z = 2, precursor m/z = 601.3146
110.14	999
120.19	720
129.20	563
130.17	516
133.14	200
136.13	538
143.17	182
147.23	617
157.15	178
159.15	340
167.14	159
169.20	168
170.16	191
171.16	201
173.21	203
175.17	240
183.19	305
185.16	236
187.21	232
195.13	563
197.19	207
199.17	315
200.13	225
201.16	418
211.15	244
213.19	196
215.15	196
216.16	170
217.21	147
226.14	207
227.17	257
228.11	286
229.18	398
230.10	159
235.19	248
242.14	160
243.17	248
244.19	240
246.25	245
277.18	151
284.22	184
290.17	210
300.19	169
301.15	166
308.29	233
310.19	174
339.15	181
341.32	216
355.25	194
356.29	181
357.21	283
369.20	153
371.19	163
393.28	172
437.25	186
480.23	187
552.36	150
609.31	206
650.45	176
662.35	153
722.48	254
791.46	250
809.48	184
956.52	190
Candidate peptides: {"HGIEN[+0.9840]GISFVK": 0.99}
Modified residues: deamidation on N5
Chemical formula: C54H84N14O17
Intensity explained: 32%
Protein match: Thioredoxin domain-containing protein 5 homolog (LOC408557, A0A7M7R6I1)
Residues: 293-303
Precursor neutral mass: 1200.615 Da
Fragment assignments: 147.23 [y1], 246.25 [y2], 393.28 [y3], 480.23 [y4], 650.45 [y6], 195.13 [b2], 308.29 [b3], 437.25 [b4], 552.36 [b5], 609.31 [b6], 722.48 [b7], 809.48 [b8], 956.52 [b9], 129.20 [y1-H2O], 290.17 [b3-H2O], 791.46 [b8-H2O], 167.14 [a2], 120.19 [imm(F)]

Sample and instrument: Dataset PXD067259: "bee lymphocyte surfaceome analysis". Species of origin: Apis mellifera. Recorded for this sample: material: hemocytes; extract: cell-surface tryptic shaving peptides. Cleavage enzyme: trypsin. MS/MS on Orbitrap Exploris 240, fragmentation by HCD. Fragment masses are of low resolution, good to about 0.5 m/z.